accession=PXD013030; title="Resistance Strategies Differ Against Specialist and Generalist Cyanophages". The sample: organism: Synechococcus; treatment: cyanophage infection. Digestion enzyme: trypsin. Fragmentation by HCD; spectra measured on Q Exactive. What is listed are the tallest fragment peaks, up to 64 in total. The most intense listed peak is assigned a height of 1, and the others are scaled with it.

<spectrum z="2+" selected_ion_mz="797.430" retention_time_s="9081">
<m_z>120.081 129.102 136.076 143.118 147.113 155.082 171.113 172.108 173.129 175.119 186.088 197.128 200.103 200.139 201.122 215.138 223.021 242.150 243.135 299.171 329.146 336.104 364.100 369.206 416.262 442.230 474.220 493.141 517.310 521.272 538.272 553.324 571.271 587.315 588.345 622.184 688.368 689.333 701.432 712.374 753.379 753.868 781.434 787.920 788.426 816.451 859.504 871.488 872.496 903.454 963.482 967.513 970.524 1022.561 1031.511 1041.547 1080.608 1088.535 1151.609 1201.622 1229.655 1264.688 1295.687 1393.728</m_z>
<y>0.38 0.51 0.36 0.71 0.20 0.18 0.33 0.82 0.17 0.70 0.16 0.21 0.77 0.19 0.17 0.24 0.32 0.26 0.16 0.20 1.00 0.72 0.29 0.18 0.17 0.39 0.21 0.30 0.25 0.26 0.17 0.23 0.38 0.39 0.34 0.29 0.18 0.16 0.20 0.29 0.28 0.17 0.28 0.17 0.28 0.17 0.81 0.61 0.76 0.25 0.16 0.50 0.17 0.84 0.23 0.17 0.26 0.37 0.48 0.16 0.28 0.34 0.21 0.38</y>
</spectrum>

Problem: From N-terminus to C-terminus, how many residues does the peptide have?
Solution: It has 13 residues.

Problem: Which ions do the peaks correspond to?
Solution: y1+ +R at 175.119, y2+ +H[Carbamidomethyl] at 369.206, y4+ +AI at 553.324, y6+ +EV at 781.434, y7+ +W at 967.513, y8+ +L at 1080.608, y10+ +SQ at 1295.687, y11++ +Q at 712.374, b2+ +AV at 171.113, b3+ +Q at 299.171, b9+ at 1041.547, a2+ at 143.118, parent-H2O++ at 788.426

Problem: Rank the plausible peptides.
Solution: AVQSQLWEVAIH[Carbamidomethyl]R, very likely, 90%